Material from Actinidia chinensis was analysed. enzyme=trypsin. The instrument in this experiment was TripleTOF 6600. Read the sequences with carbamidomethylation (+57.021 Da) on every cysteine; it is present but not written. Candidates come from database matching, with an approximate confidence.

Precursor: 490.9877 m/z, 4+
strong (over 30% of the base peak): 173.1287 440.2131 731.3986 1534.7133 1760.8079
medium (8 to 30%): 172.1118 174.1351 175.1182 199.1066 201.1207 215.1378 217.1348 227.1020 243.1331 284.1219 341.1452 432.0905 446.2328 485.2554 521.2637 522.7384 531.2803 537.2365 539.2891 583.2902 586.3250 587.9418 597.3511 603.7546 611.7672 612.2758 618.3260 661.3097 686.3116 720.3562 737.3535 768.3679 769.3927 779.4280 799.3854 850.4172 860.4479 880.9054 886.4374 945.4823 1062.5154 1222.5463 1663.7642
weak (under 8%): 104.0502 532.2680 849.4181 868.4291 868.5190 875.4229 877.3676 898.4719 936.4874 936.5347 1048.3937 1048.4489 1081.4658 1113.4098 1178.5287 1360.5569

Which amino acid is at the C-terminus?
Residue: arginine (R).

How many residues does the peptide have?
18 residues in total.

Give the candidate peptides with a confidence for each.
1) SIPEGGVVCNVEHHVGDR: secure

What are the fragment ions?
  175.1182 y_1
  446.2328 y_4
  583.2902 y_5
  720.3562 y_6
  1062.5154 y_9
  1222.5463 y_10
  611.7672 y_10^2
  661.3097 y_11^2
  1534.7133 y_14
  1663.7642 y_15
  1760.8079 y_16
  880.9054 y_16^2
  201.1207 b_2
  799.3854 b_15-17^2
  173.1287 a_2
  199.1066 internal PE-28
  227.1020 internal PE
  284.1219 internal PEG
  341.1452 internal PEGG
  440.2131 internal PEGGV

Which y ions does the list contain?
y1, y4, y5, y6, y9, y10, y11, y14, y15 and y16.